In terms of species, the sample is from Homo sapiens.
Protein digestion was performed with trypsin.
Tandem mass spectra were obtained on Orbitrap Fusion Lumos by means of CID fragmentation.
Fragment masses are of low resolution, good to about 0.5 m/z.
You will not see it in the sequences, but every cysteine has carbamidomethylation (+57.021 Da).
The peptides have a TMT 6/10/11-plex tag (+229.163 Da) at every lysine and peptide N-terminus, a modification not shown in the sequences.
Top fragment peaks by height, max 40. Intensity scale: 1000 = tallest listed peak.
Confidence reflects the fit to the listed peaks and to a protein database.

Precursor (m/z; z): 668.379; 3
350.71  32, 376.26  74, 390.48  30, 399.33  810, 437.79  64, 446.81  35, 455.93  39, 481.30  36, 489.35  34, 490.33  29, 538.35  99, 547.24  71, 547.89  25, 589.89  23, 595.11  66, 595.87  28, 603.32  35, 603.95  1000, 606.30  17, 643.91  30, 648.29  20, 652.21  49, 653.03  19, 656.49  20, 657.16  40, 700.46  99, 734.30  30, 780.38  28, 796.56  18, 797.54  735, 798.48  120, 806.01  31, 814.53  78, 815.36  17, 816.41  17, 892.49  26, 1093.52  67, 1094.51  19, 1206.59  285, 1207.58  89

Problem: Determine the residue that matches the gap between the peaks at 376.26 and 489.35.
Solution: A gap of 113.09 fits leucine or isoleucine (L/I), residue mass 113.08.

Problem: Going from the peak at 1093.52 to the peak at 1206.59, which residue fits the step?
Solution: A residue mass of 113.08, that of leucine or isoleucine (L/I), matches the observed gap of 113.07.

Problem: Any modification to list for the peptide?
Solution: None.

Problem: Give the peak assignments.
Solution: {"350.71": "y4^2", "376.26": "y1", "399.33": "y5^2", "455.93": "y6^2", "481.30": "b7-18^2", "489.35": "y2", "538.35": "b8-18^2", "603.95": "b9^2", "700.46": "y4", "734.30": "b4", "780.38": "y5-17", "797.54": "y5", "798.48": "y5 13C", "892.49": "b6", "1093.52": "b8", "1094.51": "b8 13C", "1206.59": "b9", "1207.58": "b9 13C"}

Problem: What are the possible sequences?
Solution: FDELSASNLPPNLK (prob. 0.99)

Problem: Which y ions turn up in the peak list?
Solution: y1, y2, y4, y5 and y6.